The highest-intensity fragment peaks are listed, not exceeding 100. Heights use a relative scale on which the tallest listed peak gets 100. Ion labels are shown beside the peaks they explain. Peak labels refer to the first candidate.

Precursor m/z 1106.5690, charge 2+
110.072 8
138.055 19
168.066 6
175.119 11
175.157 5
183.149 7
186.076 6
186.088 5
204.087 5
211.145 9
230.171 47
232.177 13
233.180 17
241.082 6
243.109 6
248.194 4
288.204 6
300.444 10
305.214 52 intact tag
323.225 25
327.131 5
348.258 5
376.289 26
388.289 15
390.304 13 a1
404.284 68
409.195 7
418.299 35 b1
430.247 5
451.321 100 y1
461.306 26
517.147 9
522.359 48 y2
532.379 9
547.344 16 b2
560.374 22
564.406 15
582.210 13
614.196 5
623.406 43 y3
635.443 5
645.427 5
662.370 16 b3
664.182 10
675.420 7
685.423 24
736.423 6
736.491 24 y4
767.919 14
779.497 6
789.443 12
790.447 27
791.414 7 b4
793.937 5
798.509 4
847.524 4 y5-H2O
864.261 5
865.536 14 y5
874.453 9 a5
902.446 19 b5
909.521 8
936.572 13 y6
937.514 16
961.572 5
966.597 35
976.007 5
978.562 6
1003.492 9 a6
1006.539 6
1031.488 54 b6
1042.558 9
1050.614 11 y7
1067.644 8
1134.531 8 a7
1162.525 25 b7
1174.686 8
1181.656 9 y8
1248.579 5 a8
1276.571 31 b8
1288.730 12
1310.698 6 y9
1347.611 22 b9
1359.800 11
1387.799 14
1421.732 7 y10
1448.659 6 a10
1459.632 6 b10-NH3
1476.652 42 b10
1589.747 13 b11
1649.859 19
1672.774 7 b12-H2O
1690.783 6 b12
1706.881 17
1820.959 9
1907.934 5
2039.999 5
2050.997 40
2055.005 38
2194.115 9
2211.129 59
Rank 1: [+304.2071]-LEDEE[-18.0106]EMNAELTAK[+304.2071]
Posterior probability: 90%
Close rivals: none close
Modifications: a TMTpro tag on the N-terminus, dehydration on E5 and a TMTpro tag on K14; Monoisotopic mass: 2211.1226 Da; Error: +0.4 ppm; Intensity explained: 42%; Backbone bonds with an ion: 13 of 13; Precursor neutral mass: 2211.123 Da

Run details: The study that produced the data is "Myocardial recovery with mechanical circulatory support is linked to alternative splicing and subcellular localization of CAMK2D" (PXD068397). The sample derives from Homo sapiens. Enzymatic digestion was performed using trypsin. Note that the instrument was Q Exactive HF-X. Charge deconvolution was applied to those fragments whose charge was readable.